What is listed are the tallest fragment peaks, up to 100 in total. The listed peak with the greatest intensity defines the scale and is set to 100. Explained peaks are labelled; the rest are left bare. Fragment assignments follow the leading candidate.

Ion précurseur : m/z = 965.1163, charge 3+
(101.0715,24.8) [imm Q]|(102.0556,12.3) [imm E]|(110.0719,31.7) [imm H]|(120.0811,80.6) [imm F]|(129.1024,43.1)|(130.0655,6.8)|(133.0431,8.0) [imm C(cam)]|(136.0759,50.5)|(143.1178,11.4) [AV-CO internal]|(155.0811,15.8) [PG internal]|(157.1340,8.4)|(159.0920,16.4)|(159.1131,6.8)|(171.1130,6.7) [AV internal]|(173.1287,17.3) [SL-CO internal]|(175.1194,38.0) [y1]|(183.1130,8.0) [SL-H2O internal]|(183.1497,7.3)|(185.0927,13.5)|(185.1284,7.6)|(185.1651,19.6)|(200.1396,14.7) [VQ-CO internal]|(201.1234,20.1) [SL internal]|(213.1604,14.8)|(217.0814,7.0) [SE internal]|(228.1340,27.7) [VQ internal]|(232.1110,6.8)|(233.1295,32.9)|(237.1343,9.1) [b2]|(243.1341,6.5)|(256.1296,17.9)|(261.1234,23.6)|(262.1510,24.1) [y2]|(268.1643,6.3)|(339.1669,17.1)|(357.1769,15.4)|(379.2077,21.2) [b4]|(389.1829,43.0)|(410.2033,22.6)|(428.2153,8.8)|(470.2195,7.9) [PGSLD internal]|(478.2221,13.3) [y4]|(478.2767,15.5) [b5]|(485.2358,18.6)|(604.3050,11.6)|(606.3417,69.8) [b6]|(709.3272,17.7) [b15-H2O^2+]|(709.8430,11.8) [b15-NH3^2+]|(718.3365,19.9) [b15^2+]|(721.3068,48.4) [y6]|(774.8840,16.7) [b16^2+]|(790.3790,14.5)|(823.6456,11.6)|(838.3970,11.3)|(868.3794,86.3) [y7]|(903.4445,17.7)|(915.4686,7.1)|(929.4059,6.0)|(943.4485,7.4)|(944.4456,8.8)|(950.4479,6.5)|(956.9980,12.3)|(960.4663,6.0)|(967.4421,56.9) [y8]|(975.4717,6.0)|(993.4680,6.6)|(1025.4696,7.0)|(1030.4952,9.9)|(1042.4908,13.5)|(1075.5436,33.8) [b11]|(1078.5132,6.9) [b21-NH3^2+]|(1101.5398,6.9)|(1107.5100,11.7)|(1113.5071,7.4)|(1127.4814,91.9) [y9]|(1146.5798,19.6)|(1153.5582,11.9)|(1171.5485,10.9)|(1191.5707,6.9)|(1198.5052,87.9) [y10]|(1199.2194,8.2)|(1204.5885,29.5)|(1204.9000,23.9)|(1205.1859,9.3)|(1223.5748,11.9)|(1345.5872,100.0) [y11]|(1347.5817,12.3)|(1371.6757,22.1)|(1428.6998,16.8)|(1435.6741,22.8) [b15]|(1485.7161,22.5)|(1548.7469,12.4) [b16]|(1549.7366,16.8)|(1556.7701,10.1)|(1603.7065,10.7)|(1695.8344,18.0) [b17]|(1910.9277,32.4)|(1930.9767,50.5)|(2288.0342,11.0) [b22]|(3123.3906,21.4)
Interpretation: VHAAVQPGSLDSESGIFAC[+57.0215]VFDQSESR
Probability correct: 98%
Alternatives: none in contention
Mods: carbamidomethylation on C19; Matched intensity: 54%; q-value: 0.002; From protein: Pleiotropic regulator 1 (PLRG1, A0A1L1RM96); Species: Gallus gallus; Residues whose order the peaks leave open: V1-H2, P7-D11, S12-G15, S24-E25

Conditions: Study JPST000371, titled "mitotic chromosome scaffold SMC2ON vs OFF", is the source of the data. The sample was taken from Gallus gallus. Mitotic chromosome scaffolds isolated from SILAC-labelled cells with SMC2 on or off, mixed, digested and analysed by LC-MS/MS with HCD on an LTQ Orbitrap Velos. Proteolytic enzyme: trypsin. Spectra were acquired on LTQ Orbitrap Velos.